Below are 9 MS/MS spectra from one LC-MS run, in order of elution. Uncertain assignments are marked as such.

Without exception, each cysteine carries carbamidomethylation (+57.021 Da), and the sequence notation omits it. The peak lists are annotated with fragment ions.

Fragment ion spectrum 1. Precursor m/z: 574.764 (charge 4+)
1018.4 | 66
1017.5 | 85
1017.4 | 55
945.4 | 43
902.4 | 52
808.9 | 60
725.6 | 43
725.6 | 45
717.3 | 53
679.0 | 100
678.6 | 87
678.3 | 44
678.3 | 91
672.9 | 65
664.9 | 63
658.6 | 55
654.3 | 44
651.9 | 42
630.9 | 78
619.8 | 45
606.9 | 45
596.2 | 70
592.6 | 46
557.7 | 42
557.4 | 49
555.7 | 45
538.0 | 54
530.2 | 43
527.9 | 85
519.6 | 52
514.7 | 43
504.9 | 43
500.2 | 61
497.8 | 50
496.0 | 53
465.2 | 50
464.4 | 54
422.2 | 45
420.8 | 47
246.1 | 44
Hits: unknown

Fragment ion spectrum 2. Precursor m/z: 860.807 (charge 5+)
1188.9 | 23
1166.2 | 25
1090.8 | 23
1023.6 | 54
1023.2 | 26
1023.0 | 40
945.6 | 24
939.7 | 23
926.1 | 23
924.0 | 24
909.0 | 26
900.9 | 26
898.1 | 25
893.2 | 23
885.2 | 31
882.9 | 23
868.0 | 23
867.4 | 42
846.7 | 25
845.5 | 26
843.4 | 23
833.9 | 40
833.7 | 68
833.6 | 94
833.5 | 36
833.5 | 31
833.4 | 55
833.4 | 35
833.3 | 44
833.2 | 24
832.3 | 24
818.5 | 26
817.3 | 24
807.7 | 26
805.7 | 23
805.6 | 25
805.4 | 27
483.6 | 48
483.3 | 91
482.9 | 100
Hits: no reliable match

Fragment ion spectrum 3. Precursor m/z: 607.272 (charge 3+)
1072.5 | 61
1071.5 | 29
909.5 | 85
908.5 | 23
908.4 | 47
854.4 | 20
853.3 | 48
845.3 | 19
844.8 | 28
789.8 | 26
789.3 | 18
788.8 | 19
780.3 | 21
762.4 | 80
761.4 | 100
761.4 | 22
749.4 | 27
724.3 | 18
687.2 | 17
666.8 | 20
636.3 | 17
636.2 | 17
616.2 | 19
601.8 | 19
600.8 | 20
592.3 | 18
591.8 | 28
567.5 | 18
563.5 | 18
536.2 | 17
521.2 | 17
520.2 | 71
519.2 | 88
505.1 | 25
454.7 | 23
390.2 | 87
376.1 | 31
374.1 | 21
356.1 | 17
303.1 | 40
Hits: unknown

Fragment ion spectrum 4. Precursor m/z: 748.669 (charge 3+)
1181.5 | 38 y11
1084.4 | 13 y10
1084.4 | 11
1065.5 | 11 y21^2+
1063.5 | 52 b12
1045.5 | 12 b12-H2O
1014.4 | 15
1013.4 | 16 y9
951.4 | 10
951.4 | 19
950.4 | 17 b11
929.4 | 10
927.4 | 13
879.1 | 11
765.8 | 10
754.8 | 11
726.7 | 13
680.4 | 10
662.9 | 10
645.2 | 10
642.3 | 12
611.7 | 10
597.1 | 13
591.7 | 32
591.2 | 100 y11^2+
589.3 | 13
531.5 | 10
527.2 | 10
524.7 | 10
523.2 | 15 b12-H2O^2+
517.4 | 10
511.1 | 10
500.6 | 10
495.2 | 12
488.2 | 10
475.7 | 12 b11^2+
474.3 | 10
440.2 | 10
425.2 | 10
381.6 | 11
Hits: {"GGASGYDTAVALPASGDDEEYAK": "90%"}
PTMs: none | Cleavages seen: 5 of 22 | Protein: Oxygen-evolving enhancer protein 1, chloroplastic (PSBO, P46483) | Stretches of unproven order: A3-A11, S15-K23

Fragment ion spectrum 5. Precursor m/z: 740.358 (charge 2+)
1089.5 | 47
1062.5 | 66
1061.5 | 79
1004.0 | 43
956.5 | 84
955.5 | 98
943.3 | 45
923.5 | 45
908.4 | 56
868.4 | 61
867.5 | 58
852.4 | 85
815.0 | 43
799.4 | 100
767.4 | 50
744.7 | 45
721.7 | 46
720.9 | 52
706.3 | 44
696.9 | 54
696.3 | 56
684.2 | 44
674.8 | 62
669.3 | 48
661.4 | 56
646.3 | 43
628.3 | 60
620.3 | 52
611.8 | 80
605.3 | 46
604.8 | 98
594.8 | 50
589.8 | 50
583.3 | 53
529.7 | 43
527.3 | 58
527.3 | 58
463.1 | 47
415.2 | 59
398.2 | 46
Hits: no reliable match

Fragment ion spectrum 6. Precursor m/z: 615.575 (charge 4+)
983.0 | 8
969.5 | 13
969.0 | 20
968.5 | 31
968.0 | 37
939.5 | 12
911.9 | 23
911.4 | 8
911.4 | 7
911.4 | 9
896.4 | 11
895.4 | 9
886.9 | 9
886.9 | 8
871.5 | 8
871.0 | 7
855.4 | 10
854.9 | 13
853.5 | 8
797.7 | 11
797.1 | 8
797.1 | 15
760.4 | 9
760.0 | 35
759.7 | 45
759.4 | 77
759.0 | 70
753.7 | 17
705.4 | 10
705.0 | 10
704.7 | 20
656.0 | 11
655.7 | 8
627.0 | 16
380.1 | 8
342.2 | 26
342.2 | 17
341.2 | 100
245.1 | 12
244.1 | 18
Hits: not identified

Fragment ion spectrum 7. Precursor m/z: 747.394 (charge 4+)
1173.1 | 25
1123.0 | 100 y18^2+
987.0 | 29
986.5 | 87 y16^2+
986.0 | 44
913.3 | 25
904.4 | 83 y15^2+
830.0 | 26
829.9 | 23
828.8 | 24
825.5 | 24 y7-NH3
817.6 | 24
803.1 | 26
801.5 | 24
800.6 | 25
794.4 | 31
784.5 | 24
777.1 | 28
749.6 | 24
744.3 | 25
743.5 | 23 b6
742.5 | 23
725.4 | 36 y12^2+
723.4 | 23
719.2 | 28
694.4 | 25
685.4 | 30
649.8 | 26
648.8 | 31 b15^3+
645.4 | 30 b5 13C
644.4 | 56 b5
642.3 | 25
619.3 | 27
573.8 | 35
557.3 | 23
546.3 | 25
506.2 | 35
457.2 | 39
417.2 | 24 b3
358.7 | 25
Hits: {"RLFKVVSWYDNEWGYSNRVVDLLK": "90%"}
PTMs: none | Cleavages seen: 7 of 23 | Protein: Glyceraldehyde-3-phosphate dehydrogenase (gapC, Q43311) | Stretches of unproven order: R1-F3, K4-V5, S7-W8, D10-E12, W13-Y15, S16-K24

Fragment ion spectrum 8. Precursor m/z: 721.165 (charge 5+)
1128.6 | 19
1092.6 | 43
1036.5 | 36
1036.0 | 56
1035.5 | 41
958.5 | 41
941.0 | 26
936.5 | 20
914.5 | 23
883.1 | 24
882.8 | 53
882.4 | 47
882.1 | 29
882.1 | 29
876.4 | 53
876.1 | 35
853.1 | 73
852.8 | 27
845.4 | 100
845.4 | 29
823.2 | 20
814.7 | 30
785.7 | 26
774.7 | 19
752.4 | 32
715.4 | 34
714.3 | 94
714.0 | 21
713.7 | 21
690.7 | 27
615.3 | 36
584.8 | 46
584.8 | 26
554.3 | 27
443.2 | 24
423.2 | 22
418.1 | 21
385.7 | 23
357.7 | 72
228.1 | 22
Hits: unassigned

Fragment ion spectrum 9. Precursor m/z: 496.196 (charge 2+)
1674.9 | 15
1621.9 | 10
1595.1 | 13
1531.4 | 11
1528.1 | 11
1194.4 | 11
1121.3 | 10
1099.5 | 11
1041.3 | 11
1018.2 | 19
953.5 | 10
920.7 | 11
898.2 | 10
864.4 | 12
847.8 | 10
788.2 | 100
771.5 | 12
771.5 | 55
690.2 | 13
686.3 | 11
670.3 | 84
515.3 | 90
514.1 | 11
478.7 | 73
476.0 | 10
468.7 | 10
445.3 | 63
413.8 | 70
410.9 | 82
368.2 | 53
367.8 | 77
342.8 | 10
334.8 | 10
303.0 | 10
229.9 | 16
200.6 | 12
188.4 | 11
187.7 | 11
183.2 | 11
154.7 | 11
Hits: no confident match

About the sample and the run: The origin of the sample is Euglena gracilis. Experimental condition: strain: NIES-48; material: cells; treatment: aerobic; medium: nitrogen-free modified Cramer-Myers medium pH 3.5; extract: K-epsilon-GG ubiquitin remnant peptide enrichment; method: timsTOF HT, 60 min gradient, DDA. The sample was digested using trypsin. Fragment tolerance: 0.5 m/z.